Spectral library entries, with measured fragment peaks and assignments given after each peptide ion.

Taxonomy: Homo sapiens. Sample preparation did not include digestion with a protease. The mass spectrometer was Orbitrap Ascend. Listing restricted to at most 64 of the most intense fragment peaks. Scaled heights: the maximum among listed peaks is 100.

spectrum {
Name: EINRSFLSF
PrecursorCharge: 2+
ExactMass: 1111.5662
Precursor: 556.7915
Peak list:
817.42 ... 100.0 | 860.46 ... 97.5 [b_7] | 120.08 ... 71.1 [immonium F] | 166.09 ... 63.4 [y_1] | 253.12 ... 61.0 [y_2] | 747.38 ... 49.5 [b_6] | 729.37 ... 46.8 [b_6-H2O] | 930.50 ... 44.0 |
947.49 ... 43.4 [b_8] | 842.45 ... 43.0 [b_7-H2O] | 832.47 ... 42.2 [a_7] | 215.14 ... 41.5 [a_2] | 188.07 ... 33.6 | 929.48 ... 27.3 [b_8-H2O] | 136.08 ... 26.4 | 758.35 ... 26.1 |
753.34 ... 23.2 | 243.13 ... 20.9 [b_2] | 182.08 ... 19.9 | 902.51 ... 19.2 | 746.38 ... 18.3 | 870.45 ... 16.6 [y_7] | 197.13 ... 15.7 | 165.05 ... 15.5 |
852.42 ... 15.1 | 871.44 ... 15.0 | 298.14 ... 14.7 | 302.15 ... 14.4 | 245.08 ... 14.1 | 207.11 ... 14.0 | 217.08 ... 13.4 | 919.50 ... 13.4 [a_8] |
814.46 ... 13.1 | 242.15 ... 13.0 | 201.12 ... 12.5 [int LS] | 205.10 ... 11.0 | 719.39 ... 10.0 [a_6] | 647.32 ... 9.9 | 235.11 ... 9.8 [y_2-H2O] | 467.23 ... 9.8 |
755.46 ... 9.7 | 295.17 ... 9.2 | 752.34 ... 8.8 | 377.17 ... 8.6 | 344.14 ... 8.5 | 233.17 ... 8.1 | 789.43 ... 8.1 | 701.38 ... 7.6 |
891.46 ... 7.6 | 159.09 ... 7.4 | 225.12 ... 7.1 [b_2-H2O] | 702.39 ... 6.7 | 580.31 ... 6.4 | 643.32 ... 6.4 | 354.14 ... 6.3 | 173.13 ... 6.3 [int LS-CO] |
277.12 ... 6.2 | 869.51 ... 6.1 | 605.30 ... 6.1 | 184.07 ... 5.7 | 358.16 ... 5.6 | 513.28 ... 5.5 [b_4] | 582.30 ... 5.4 [b_5-H2O] | 600.31 ... 5.4 [b_5]
}
Estimated confidence: near certain

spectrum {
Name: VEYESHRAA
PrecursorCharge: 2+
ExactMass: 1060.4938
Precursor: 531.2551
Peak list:
833.39 ... 100.0 [y_7] | 1061.50 ... 65.4 [precursor] | 962.43 ... 27.5 [y_8] | 541.28 ... 26.5 [y_5] | 201.12 ... 24.8 [a_2] | 670.33 ... 22.6 [y_6] | 944.42 ... 18.8 [y_8-H2O] | 229.12 ... 18.2 [b_2] |
136.08 ... 6.9 [immonium Y] | 454.25 ... 6.4 [y_4] | 317.19 ... 5.6 [y_3] | 265.12 ... 4.9 [int EY-CO] | 901.42 ... 4.2 [b_7] | 1025.47 ... 3.7 | 815.38 ... 3.2 [y_7-H2O] | 293.11 ... 2.6 [int EY] |
392.18 ... 2.4 [b_3] | 486.73 ... 2.3 [b_8^2] | 183.11 ... 2.2 | 652.32 ... 2.1 [y_6-H2O] | 271.15 ... 2.0 [y_5^2] | 816.37 ... 1.8 [y_7-NH3] | 326.66 ... 1.7 [y_6-H2O^2] | 522.25 ... 1.7 [precursor-H2O^2] |
110.07 ... 1.4 [immonium H] | 247.11 ... 1.3 | 417.17 ... 1.3 | 463.71 ... 1.2 | 541.14 ... 1.1 | 474.74 ... 1.1 | 524.25 ... 1.1 [y_5-NH3] | 521.22 ... 1.1 [b_4]
}
Estimated confidence: near certain